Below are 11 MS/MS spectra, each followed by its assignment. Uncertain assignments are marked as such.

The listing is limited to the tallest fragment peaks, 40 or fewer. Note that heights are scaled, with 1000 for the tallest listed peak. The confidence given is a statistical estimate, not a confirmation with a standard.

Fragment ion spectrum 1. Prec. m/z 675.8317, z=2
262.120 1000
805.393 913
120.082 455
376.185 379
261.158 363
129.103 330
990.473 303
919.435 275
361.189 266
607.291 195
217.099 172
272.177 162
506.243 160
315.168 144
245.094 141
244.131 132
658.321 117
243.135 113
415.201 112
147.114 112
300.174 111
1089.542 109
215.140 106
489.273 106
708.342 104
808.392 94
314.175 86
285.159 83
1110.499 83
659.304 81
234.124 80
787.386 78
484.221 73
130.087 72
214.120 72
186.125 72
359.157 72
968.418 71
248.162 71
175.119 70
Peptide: FNVANPTTGC[Propionamide]QK, 0.70
Fragment annotation:
120.08: immonium F
129.10: y1-H2O+
130.09: y1-NH3+
147.11: y1+
186.13: internal NV-CO
214.12: internal NV
234.12: a2+
245.09: b2-NH3+
262.12: b2+
285.16: internal NVA
361.19: b3+
415.20: b4-NH3+
506.24: y4+
607.29: y5+
708.34: y6+
787.39: y7-H2O+
805.39: y7+
919.44: y8+
990.47: y9+
1089.54: y10+

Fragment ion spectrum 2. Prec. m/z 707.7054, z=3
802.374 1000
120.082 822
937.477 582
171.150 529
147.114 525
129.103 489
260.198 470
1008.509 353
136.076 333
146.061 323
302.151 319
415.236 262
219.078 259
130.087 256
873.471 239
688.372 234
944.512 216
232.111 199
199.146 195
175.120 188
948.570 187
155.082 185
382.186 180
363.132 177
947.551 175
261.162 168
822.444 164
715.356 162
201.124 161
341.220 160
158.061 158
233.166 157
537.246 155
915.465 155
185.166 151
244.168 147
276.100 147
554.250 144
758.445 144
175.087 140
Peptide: VVPGFLGGSADLAS[Formyl]SNM[Oxidation]TLLK, 0.40
Fragment annotation:
120.08: immonium F
129.10: y1-H2O+
130.09: y1-NH3+
147.11: y1+
171.15: a2+
199.15: b2+
260.20: y2+
302.15: internal PGF
415.24: internal PGFL
758.45: y7-CH4SO+
822.44: y7+
873.47: y8-CH4SO+
937.48: y8+
944.51: y9-CH4SO+
1008.51: y9+

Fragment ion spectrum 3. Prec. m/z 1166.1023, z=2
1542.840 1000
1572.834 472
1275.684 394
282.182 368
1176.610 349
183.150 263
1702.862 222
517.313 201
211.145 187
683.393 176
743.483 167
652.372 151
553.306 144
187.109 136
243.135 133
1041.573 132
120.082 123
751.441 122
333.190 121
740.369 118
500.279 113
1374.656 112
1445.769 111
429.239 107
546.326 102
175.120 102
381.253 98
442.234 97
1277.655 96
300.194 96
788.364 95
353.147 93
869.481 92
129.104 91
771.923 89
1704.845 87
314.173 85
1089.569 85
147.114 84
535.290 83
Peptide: SVLEAQC[Carbamidomethyl]PGIVSC[Carbamidomethyl]ADIIALASR at M+1, 0.99
Calculated mass: 2329.1770 Da
Fragment annotation:
175.12: y1+
187.11: b2+
243.14: internal LE
282.18: b3-H2O+
300.19: b3+
314.17: internal LEA
333.19: y3+
429.24: b4+
442.23: internal LEAQ
500.28: b5+
517.31: y5+
743.48: y7+
771.92: y15++
788.36: b7+
1089.57: y10+
1176.61: y11+
1275.68: y12+
1542.84: y15+
1702.86: y16+

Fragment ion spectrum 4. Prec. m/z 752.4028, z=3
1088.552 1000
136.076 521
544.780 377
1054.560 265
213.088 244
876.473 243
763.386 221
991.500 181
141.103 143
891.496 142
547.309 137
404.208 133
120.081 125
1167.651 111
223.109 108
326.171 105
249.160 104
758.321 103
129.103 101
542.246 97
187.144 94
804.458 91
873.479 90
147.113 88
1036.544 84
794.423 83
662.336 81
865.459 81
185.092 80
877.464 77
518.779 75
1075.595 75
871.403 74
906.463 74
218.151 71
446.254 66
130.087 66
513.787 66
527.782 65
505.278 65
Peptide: KK[Carbamidomethyl]FETLSYLPDLTDSELAK, 0.45 or [Carbamidomethyl]-KKFETLSYLPDLTDSELAK, 0.15 or K[Carbamidomethyl]KFETLSYLPDLTDSELAK, 0.10 or KKFE[Carbamidomethyl]TLSYLPDLTDSELAK, 0.05
Fragment annotation under the best match:
120.08: immonium F
129.10: y1-H2O+
130.09: y1-NH3+
136.08: immonium Y
147.11: y1+
185.09: internal PD-CO
213.09: internal PD
218.15: y2+
326.17: internal LPD
446.25: b7++
518.78: b8-H2O++
527.78: b8++
542.25: internal PDLTD
544.78: y10++
547.31: y5+
662.34: y6+
763.39: y7+
804.46: b6+
873.48: b7-H2O+
876.47: y8+
891.50: b7+
991.50: y9+
1036.54: b8-H2O+
1054.56: b8+
1088.55: y10+
1167.65: b9+

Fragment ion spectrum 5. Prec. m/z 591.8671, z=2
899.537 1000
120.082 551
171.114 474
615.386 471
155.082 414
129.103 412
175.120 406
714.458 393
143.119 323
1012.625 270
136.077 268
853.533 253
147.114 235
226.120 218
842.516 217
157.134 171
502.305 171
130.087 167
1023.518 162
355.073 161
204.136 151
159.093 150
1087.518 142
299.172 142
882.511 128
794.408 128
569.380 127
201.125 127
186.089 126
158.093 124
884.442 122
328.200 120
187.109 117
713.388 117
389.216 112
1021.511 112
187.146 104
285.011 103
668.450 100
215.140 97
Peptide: VAIGQVLLS[Formyl]VR, 0.90
Calculated mass: 1181.7132 Da
Fragment annotation:
143.12: a2+
158.09: y1-NH3+
171.11: b2+
175.12: y1+
186.09: internal GQ
299.17: internal IGQ
389.22: y3+
502.31: y4+
615.39: y5+
714.46: y6+
842.52: y7+
882.51: y8-NH3+
899.54: y8+
1012.63: y9+

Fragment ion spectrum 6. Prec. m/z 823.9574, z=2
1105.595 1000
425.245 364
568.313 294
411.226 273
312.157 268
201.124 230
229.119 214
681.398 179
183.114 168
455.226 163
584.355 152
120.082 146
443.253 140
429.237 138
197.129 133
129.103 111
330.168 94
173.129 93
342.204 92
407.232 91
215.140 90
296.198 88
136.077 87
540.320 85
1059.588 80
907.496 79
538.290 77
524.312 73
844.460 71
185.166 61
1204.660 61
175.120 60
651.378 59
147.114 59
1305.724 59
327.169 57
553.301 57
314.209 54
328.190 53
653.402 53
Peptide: IDITVPTGAQIIYS[Formyl]K, 0.85
Calculated mass: 1645.8927 Da
Fragment annotation:
129.10: y1-H2O+
136.08: immonium Y
147.11: y1+
197.13: internal VP
201.12: a2+
215.14: internal IT
229.12: b2+
312.16: internal DIT-H2O
314.21: a3+
327.17: internal PTGA
330.17: internal DIT
342.20: b3+
425.25: b4-H2O+
429.24: internal DITV
443.25: b4+
455.23: internal PTGAQ
524.31: b5-H2O+
538.29: y4+
553.30: y10++
568.31: internal PTGAQI
651.38: y5+
907.50: y8+
1105.60: y10+
1204.66: y11+
1305.72: y12+

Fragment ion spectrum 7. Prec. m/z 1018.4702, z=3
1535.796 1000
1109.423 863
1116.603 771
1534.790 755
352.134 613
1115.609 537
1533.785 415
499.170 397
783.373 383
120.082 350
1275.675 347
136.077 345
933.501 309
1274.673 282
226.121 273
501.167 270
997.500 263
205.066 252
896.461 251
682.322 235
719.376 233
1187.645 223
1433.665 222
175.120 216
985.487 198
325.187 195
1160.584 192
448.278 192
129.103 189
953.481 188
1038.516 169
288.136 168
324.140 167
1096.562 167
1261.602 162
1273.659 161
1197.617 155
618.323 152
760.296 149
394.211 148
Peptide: YHSADGEEGYPGAVSVTATYTLTSATTM[Oxidation]R at M+1, 0.90
Calculated mass: 3051.3768 Da
Fragment annotation:
136.08: immonium Y
175.12: y1+
226.12: internal PGA
325.19: internal PGAV
618.32: y6-CH4SO+
682.32: y6+
719.38: y7-CH4SO+
760.30: b7+
783.37: y7+
896.46: y8+
933.50: y9-CH4SO+
997.50: y9+
1109.42: b10+
1160.58: y10+
1197.62: y11-CH4SO+
1261.60: y11+

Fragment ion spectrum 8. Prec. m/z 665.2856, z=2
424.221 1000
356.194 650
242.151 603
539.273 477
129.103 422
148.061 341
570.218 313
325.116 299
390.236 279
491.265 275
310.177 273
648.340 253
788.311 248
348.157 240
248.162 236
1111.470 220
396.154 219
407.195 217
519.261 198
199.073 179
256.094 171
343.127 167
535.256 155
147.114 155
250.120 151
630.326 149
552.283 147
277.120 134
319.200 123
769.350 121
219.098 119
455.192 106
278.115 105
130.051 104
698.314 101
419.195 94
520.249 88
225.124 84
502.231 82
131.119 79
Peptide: TN[Ammonia-loss]GSAKPGAGGDDAE, 0.40
Fragment annotation:
130.05: y1-H2O+
148.06: y1+
199.07: b2+
219.10: y2+
256.09: b3+
325.12: b4-H2O+
343.13: b4+
396.15: b5-H2O+
455.19: internal PGAGGD
788.31: y9+
1111.47: b13+

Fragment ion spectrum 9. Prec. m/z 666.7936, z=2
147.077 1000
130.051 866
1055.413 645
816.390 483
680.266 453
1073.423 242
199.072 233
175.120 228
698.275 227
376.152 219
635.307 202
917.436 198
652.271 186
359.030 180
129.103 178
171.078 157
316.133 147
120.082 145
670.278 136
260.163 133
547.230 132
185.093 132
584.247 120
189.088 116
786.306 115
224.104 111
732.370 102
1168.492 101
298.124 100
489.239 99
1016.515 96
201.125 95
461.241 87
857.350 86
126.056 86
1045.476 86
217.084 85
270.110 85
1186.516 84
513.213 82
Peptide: ESASDAHPYDIQ, 0.85
Calculated mass: 1331.5630 Da
Fragment annotation:
130.05: y1-NH3+
147.08: y1+
189.09: a2+
199.07: b2-H2O+
217.08: b2+
260.16: y2+
270.11: b3-H2O+
376.15: internal PYD
489.24: internal PYDI
513.21: internal HPYD
635.31: y5+
680.27: b7-H2O+
698.28: b7+
1045.48: y9+
1055.41: b10-H2O+
1073.42: b10+
1168.49: b11-H2O+
1186.52: b11+

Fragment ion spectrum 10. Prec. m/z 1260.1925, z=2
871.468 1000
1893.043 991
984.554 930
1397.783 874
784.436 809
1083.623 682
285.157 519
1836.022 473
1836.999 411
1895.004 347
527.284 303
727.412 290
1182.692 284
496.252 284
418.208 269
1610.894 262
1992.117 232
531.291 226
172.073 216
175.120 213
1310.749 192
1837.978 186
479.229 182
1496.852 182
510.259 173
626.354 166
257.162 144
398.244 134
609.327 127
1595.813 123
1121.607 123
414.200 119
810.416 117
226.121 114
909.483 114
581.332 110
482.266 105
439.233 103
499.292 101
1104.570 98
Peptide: GNILEVGPQNVSQVVLSGPVLNER at M+1, 0.99
Calculated mass: 2517.3551 Da
Fragment annotation:
172.07: b2+
175.12: y1+
226.12: internal PQ
257.16: a3+
285.16: b3+
398.24: b4+
418.21: y3+
439.23: internal PQNV
499.29: a5+
510.26: b5-NH3+
527.28: b5+
531.29: y4+
609.33: b6-NH3+
626.35: b6+
727.41: y6+
784.44: y7+
871.47: y8+
984.55: y9+
1083.62: y10+
1104.57: b11-NH3+
1121.61: b11+
1182.69: y11+
1310.75: y12+
1397.78: y13+
1496.85: y14+
1610.89: y15+
1836.02: y17+
1893.04: y18+

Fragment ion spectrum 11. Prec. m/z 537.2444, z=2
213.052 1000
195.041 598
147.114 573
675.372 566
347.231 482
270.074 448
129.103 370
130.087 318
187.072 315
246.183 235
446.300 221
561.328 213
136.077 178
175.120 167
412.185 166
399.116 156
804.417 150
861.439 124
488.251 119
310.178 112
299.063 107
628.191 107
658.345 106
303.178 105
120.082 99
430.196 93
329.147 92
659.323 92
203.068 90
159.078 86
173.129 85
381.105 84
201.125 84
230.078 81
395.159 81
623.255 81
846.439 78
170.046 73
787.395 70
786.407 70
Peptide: DN[Ammonia-loss]GENDVTVK, 0.75
Fragment annotation:
129.10: y1-H2O+
130.09: y1-NH3+
147.11: y1+
159.08: internal GE-CO
173.13: internal VT-CO
187.07: internal GE
195.04: b2-H2O+
201.13: internal VT
213.05: b2+
230.08: internal ND
246.18: y2+
270.07: b3+
329.15: internal NDV
347.23: y3+
381.11: b4-H2O+
399.12: b4+
430.20: internal NDVT
446.30: y4+
561.33: y5+
628.19: b6+
658.35: y6-NH3+
675.37: y6+
786.41: y7-H2O+
787.40: y7-NH3+
804.42: y7+
861.44: y8+

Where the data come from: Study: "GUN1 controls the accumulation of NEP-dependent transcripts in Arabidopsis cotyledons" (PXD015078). The sample originates from Arabidopsis thaliana. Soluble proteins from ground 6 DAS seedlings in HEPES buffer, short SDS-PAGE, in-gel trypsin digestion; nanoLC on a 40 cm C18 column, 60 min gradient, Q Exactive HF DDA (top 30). Digestion of the proteins employed trypsin.